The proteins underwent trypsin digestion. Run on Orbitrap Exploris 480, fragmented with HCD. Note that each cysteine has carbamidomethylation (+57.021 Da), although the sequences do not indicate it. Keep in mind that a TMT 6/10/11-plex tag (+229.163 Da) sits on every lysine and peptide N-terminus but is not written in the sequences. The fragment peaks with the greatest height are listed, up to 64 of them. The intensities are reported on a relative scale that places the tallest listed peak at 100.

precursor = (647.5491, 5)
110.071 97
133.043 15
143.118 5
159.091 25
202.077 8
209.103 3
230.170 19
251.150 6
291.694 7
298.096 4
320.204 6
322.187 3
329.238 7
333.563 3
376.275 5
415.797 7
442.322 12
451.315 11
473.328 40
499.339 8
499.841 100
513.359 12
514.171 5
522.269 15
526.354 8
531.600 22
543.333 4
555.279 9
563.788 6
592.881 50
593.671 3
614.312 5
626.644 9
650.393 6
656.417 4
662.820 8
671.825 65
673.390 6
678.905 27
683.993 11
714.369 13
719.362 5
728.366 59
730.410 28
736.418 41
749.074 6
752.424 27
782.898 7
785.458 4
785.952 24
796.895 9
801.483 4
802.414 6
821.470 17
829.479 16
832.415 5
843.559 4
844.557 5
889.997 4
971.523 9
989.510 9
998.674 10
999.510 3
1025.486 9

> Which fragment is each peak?
110.071 = imm(H) | 133.043 = imm(C(cam)) | 159.091 = imm(W) | 209.103 = internal-HA | 230.170 = tag ion | 251.150 = internal-LH | 298.096 = internal-CH | 322.187 = internal-LHA | 329.238 = b1 | 333.563 = y5+++ | 376.275 = y1 | 415.797 = y3++ | 442.322 = b2 | 451.315 = y4++ | 473.328 = y2 | 499.841 = y5++ | 513.359 = b3 | 514.171 = internal-CHTD | 526.354 = internal-PAK | 531.600 = b12+++ | 555.279 = b13+++ | 563.788 = b8++ | 592.881 = y6++ | 593.671 = y12+++ | 614.312 = b9++ | 626.644 = b15+++ | 650.393 = y7++ | 662.820 = b10-H2O++ | 671.825 = b10++ | 673.390 = b4 | 678.905 = y8++ | 683.993 = b17+++ | 719.362 = b11-H2O++ | 728.366 = b11++ | 730.410 = b5 | 736.418 = y9++ | 749.074 = y16+++ | 785.952 = y10++ | 796.895 = b12++ | 801.483 = a6 | 802.414 = y17+++ | 821.470 = y11++ | 829.479 = b6 | 832.415 = b13++ | 889.997 = y12++ | 989.510 = b7 | 998.674 = y5 | 1025.486 = b17++

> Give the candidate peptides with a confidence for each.
#1 VIACGVCHTDLHAVDGDWPAKPK	0.99